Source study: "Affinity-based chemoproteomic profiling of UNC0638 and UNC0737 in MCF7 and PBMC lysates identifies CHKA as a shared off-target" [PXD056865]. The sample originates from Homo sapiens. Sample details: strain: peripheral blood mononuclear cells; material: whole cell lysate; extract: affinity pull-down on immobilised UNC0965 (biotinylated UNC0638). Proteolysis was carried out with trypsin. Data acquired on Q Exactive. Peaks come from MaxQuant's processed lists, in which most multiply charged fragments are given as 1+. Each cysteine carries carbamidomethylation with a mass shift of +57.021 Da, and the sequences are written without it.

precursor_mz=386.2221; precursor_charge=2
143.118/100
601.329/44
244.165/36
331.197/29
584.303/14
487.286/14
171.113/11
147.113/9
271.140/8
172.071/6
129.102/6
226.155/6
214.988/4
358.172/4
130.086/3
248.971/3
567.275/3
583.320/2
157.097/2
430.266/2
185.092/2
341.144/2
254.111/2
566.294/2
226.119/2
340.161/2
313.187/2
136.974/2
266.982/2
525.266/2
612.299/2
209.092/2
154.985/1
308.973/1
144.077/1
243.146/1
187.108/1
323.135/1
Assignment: GINGVSPK (prob. 99%)
Modifications: none
Precursor mass error: +1.3 ppm
Share of listed intensity explained: 90%
Bonds covered: 6 of 7
From protein: Large ribosomal subunit protein uL30 (RPL7, P18124)
Protein positions: 97-104
Protein's organism: Homo sapiens
Order not fixed by the main ion series: G1-I2
Peak annotations: 129.10 y1-H2O | 130.09 y1-NH3 | 143.12 a2 | 144.08 NG-CO internal | 147.11 y1 | 157.10 GV internal | 171.11 b2 | 172.07 NG internal | 185.09 SP internal | 187.11 VS internal | 226.16 y2-H2O | 244.17 y2 | 271.14 NGV internal | 313.19 y3-H2O | 331.20 y3 | 358.17 NGVS internal | 430.27 y4 | 487.29 y5 | 583.32 y6-H2O | 584.30 y6-NH3 | 601.33 y6